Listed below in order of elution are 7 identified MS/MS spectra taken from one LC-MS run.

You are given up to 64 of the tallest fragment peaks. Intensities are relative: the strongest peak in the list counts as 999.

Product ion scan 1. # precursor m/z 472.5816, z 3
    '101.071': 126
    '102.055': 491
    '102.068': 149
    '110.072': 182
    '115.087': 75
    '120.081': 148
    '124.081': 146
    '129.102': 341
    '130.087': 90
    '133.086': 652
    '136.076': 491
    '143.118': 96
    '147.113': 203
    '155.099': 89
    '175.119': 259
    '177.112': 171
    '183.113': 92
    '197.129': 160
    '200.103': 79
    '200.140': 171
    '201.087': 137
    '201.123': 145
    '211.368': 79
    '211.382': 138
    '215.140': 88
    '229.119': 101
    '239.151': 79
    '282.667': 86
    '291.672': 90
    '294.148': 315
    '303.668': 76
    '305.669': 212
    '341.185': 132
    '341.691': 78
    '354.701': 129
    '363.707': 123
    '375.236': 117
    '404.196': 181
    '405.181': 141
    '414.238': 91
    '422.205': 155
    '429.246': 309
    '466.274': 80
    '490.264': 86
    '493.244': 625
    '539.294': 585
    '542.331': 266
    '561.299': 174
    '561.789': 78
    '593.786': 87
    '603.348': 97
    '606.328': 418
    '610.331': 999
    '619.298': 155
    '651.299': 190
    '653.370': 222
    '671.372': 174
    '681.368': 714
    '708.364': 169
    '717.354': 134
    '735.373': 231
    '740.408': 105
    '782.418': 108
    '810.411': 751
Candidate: VRAPDAAELAQM(ox)K
ID confidence: high
Theoretical neutral mass: 1414.7238 Da | Cleavages seen: 8 of 12 | Neutral mass: 1414.723 Da | Order not fixed by the main ion series: V1-D5
Interpreted peaks: 101.071 (imm Q) | 102.055 (imm E) | 120.081 (b2-NH3^2) | 129.102 (y1-H2O) | 130.087 (y1-NH3) | 147.113 (y1) | 200.103 (internal AQ) | 201.087 (internal AE) | 239.151 (b2-NH3) | 294.148 (y2) | 303.668 (y5^2) | 305.669 (b6^2) | 341.185 (b7^2) | 404.196 (y3-H2O) | 405.181 (y3-NH3) | 422.205 (y3) | 429.246 (y4-CH4SO) | 493.244 (y4) | 539.294 (b5) | 542.331 (y5-CH4SO) | 606.328 (y5) | 610.331 (b6) | 653.370 (a7) | 671.372 (y6-CH4SO) | 681.368 (b7) | 717.354 (y6-H2O) | 735.373 (y6) | 782.418 (a8) | 810.411 (b8)

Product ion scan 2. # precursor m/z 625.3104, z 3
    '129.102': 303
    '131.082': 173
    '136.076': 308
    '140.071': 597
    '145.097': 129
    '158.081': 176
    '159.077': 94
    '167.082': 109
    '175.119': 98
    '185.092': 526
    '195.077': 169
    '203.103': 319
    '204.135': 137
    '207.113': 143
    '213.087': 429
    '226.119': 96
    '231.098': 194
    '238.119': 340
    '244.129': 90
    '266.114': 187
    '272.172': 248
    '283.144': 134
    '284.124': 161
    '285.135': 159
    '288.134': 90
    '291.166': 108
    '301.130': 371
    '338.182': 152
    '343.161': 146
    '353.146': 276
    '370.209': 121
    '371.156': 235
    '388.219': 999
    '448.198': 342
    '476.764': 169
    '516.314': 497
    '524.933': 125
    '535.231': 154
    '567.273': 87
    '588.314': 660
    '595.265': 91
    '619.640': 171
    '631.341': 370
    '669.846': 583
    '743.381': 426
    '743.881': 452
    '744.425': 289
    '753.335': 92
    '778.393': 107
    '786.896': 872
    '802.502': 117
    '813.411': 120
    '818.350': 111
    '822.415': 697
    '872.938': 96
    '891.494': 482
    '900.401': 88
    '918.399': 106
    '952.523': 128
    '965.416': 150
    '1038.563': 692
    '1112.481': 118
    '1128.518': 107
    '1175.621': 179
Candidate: ETASFYHFFLDKPSGK
ID confidence: very high
Theoretical neutral mass: 1872.9046 Da | Cleavages seen: 14 of 15 | Neutral mass: 1872.909 Da | Order not fixed by the main ion series: G15-K16
Interpreted peaks: 129.102 (y1-H2O) | 131.082 (internal AS-CO) | 136.076 (imm Y) | 159.077 (internal AS) | 167.082 (internal PS-H2O) | 185.092 (internal PS) | 203.103 (a2) | 204.135 (y2) | 213.087 (b2-H2O) | 231.098 (b2) | 244.129 (internal DK) | 284.124 (b3-H2O) | 285.135 (internal HF) | 291.166 (y3) | 301.130 (internal YH) | 370.209 (y4-H2O) | 371.156 (b4-H2O) | 388.219 (y4) | 448.198 (internal FYH) | 516.314 (y5) | 524.933 (y13^3) | 535.231 (internal SFYH) | 588.314 (y10^2) | 595.265 (internal FYHF) | 631.341 (y6) | 669.846 (y11^2) | 743.381 (y12^2) | 743.881 (y12^2 13C) | 744.425 (y7) | 786.896 (y13^2) | 813.411 (y14-H2O^2) | 818.350 (b7-H2O) | 822.415 (y14^2) | 872.938 (y15^2) | 891.494 (y8) | 965.416 (b8-H2O) | 1038.563 (y9) | 1112.481 (b9-H2O) | 1175.621 (y10)

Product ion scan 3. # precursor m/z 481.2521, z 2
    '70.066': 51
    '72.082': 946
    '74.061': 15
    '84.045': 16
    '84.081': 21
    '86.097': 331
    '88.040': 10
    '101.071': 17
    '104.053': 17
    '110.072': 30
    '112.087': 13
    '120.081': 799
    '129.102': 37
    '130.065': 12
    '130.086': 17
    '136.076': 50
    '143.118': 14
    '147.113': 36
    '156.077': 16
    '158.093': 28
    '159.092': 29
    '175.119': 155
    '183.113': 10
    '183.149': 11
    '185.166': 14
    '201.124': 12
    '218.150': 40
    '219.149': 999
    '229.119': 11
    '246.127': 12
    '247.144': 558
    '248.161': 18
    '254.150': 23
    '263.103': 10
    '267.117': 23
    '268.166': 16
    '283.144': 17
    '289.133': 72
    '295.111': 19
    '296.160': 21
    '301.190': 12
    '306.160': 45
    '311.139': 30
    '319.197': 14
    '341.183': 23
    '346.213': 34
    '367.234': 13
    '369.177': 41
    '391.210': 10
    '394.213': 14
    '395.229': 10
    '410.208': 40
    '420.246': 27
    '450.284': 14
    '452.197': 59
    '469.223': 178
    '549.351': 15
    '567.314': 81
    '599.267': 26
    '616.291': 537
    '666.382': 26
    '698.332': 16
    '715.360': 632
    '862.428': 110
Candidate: VFVFYMR
ID confidence: very high
Theoretical neutral mass: 960.4891 Da | Cleavages seen: 6 of 6 | Neutral mass: 960.490 Da | Order not fixed by the main ion series: none
Interpreted peaks: 72.082 (imm V) | 104.053 (imm M) | 112.087 (imm R-NH3) | 120.081 (imm F) | 136.076 (imm Y) | 158.093 (y1-NH3) | 175.119 (y1) | 219.149 (a2) | 247.144 (b2) | 267.117 (internal YM-CO) | 283.144 (internal FY-CO) | 289.133 (y2-NH3) | 295.111 (internal YM) | 306.160 (y2) | 311.139 (internal FY) | 346.213 (b3) | 394.213 (internal FVF) | 410.208 (internal VFY) | 452.197 (y3-NH3) | 469.223 (y3) | 599.267 (y4-NH3) | 616.291 (y4) | 698.332 (y5-NH3) | 715.360 (y5) | 862.428 (y6)

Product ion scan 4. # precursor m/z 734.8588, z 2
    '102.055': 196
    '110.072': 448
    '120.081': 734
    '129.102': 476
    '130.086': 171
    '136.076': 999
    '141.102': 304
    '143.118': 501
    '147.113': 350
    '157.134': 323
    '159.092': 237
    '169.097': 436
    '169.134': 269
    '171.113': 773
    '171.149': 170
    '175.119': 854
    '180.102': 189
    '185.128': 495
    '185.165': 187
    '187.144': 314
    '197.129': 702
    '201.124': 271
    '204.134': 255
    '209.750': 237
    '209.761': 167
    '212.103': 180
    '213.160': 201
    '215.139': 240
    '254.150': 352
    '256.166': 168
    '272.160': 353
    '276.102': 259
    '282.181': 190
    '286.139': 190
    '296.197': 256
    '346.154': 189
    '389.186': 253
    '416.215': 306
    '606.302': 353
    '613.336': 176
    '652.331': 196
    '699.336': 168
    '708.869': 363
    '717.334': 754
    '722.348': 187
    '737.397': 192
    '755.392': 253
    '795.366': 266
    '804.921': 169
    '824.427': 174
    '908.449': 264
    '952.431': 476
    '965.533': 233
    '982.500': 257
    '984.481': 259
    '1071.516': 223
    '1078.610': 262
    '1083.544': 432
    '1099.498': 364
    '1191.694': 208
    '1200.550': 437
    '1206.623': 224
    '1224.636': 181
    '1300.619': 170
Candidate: APTQYIFEWEGK
ID confidence: very high
Theoretical neutral mass: 1467.7034 Da | Cleavages seen: 7 of 11 | Neutral mass: 1467.703 Da | Order not fixed by the main ion series: T3-Q4, F7-E10
Interpreted peaks: 102.055 (imm E) | 120.081 (imm F) | 129.102 (y1-H2O) | 130.086 (y1-NH3) | 136.076 (imm Y) | 141.102 (a2) | 147.113 (y1) | 159.092 (imm W) | 169.097 (b2) | 204.134 (y2) | 389.186 (y6-H2O^2) | 699.336 (y11^2) | 795.366 (y6) | 908.449 (y7) | 1071.516 (y8) | 1300.619 (y10)

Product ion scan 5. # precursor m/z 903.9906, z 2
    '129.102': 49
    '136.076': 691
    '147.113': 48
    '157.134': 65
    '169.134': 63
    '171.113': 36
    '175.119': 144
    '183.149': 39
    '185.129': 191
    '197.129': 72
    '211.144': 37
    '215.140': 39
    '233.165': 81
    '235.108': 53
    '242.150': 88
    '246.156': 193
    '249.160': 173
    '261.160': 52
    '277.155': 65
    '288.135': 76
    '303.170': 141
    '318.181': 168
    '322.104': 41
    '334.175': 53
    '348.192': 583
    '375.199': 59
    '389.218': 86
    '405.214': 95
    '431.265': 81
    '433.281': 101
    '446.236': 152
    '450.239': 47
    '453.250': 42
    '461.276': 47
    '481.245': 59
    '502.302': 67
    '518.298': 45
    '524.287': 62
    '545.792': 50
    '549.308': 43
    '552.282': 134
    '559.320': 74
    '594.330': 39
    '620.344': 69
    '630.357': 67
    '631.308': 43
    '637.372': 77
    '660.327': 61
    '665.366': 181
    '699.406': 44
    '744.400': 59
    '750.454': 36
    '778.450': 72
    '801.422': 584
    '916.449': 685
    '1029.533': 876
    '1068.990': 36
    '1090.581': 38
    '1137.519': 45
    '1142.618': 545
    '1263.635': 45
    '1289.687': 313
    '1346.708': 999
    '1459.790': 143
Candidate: LAYIGFLLDGNAIAEAR
ID confidence: very high
Theoretical neutral mass: 1805.9676 Da | Cleavages seen: 15 of 16 | Neutral mass: 1805.967 Da | Order not fixed by the main ion series: L1-A2
Interpreted peaks: 136.076 (imm Y) | 157.134 (a2) | 171.113 (internal IG) | 175.119 (y1) | 185.129 (b2) | 233.165 (internal FL-CO) | 235.108 (internal AY) | 246.156 (y2) | 249.160 (internal YI-CO) | 261.160 (internal FL) | 277.155 (internal YI) | 318.181 (internal IGF) | 334.175 (internal YIG) | 348.192 (b3) | 375.199 (y3) | 405.214 (internal AYIG) | 431.265 (internal IGFL) | 433.281 (a4) | 446.236 (y4) | 461.276 (b4) | 481.245 (internal YIGF) | 518.298 (b5) | 559.320 (y5) | 630.357 (y6) | 637.372 (a6) | 665.366 (b6) | 744.400 (y7) | 750.454 (a7) | 778.450 (b7) | 801.422 (y8) | 916.449 (y9) | 1029.533 (y10) | 1142.618 (y11) | 1289.687 (y12) | 1346.708 (y13) | 1459.790 (y14)

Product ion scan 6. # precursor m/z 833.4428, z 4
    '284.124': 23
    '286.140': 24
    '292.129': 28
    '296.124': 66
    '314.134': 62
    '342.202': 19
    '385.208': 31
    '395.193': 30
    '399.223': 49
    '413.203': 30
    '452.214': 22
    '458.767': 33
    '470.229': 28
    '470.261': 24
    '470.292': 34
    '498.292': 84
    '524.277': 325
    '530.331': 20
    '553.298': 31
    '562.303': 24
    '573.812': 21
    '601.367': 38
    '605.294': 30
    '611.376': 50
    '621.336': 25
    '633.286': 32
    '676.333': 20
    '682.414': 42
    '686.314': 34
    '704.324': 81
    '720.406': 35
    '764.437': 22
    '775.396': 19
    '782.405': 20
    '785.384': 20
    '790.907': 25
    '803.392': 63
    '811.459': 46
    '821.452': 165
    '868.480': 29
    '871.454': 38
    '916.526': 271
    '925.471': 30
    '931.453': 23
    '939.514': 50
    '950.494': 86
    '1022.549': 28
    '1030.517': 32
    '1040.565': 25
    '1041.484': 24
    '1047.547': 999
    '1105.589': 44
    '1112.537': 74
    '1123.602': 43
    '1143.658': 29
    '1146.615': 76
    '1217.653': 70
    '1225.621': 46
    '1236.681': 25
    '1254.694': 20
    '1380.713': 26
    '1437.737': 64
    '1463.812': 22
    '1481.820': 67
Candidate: VLEGVIAEGATTINLPDTVGYAVPEGYAELIR
ID confidence: very high
Theoretical neutral mass: 3329.7395 Da | Cleavages seen: 21 of 31 | Neutral mass: 3329.742 Da | Order not fixed by the main ion series: V1-E3, T12-I13, N14-L15, P16-V19, E29-R32
Interpreted peaks: 284.124 (internal PEG) | 286.140 (internal EGV) | 292.129 (internal GYA) | 296.124 (internal PDT-H2O) | 314.134 (internal PDT) | 342.202 (b3) | 399.223 (b4) | 413.203 (internal PDTV) | 498.292 (b5) | 524.277 (y9^2) | 530.331 (y4) | 573.812 (y10^2) | 601.367 (y5) | 611.376 (b6) | 633.286 (internal PDTVGY) | 682.414 (b7) | 764.437 (y6) | 811.459 (b8) | 821.452 (y7) | 868.480 (b9) | 925.471 (y17^2) | 939.514 (b10) | 950.494 (y8) | 1022.549 (b11-H2O) | 1030.517 (y9-NH3) | 1040.565 (b11) | 1047.547 (y9) | 1123.602 (b12-H2O) | 1146.615 (y10) | 1217.653 (y11) | 1236.681 (b13-H2O) | 1254.694 (b13) | 1380.713 (y12) | 1437.737 (y13) | 1463.812 (b15-H2O) | 1481.820 (b15)
Likely also present: GYDQLIHDVALQNLPVVFALDR [z=3] - 621.336 (y5) | 720.406 (y6) | 916.526 (y8) | 1112.537 (b10) | 1143.658 (y10) | 1225.621 (b11)

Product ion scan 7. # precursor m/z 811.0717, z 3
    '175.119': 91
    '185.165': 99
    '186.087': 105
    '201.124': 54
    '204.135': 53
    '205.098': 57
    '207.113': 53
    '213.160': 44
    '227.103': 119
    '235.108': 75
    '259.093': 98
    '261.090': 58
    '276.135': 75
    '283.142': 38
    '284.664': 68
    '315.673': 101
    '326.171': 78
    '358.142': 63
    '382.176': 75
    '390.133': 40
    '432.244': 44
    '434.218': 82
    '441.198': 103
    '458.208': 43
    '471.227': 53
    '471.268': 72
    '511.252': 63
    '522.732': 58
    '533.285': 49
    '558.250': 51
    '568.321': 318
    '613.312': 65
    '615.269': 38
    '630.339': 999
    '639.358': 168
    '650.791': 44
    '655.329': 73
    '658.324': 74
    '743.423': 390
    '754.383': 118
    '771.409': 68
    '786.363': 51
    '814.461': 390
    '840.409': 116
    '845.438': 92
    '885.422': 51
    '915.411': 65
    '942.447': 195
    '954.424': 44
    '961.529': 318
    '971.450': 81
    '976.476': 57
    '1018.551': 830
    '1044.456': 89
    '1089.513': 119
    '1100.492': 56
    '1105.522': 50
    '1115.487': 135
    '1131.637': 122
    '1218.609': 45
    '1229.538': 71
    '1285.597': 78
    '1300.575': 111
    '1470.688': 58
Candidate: NAPEVDTLMEEALGFALPVAGMR
ID confidence: very high
Theoretical neutral mass: 2430.1923 Da | Cleavages seen: 16 of 22 | Neutral mass: 2430.193 Da | Order not fixed by the main ion series: N1-A2, E4-V5, D6-L8, A20-M22
Interpreted peaks: 175.119 (y1) | 186.087 (b2) | 205.098 (internal GF) | 227.103 (internal PE) | 259.093 (internal EE) | 261.090 (internal ME) | 276.135 (internal GFA) | 283.142 (b3) | 315.673 (y6^2) | 326.171 (internal PEV) | 390.133 (internal MEE) | 434.218 (y4) | 441.198 (internal PEVD) | 511.252 (b5) | 533.285 (y5) | 613.312 (y6-NH3) | 630.339 (y6) | 655.329 (internal PEVDTL) | 743.423 (y7) | 814.461 (y8) | 840.409 (b8) | 954.424 (b9-NH3) | 961.529 (y9) | 971.450 (b9) | 1018.551 (y10) | 1100.492 (b10) | 1131.637 (y11) | 1229.538 (b11) | 1300.575 (b12) | 1470.688 (b14)

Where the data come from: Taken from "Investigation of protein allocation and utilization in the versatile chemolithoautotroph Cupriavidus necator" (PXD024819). The sample was obtained from Cupriavidus necator H16. Sample conditions: strain: H16 (DSM 428); genome: GCA_000009285.2; material: whole cells; setting: chemostat steady state; medium: minimal medium, ammonium limitation (fructose carbon source); dilution rate: 0.25 per hour. Peptides were produced with trypsin as the protease. The measurements used Q Exactive HF as the mass spectrometer and HCD for fragmentation.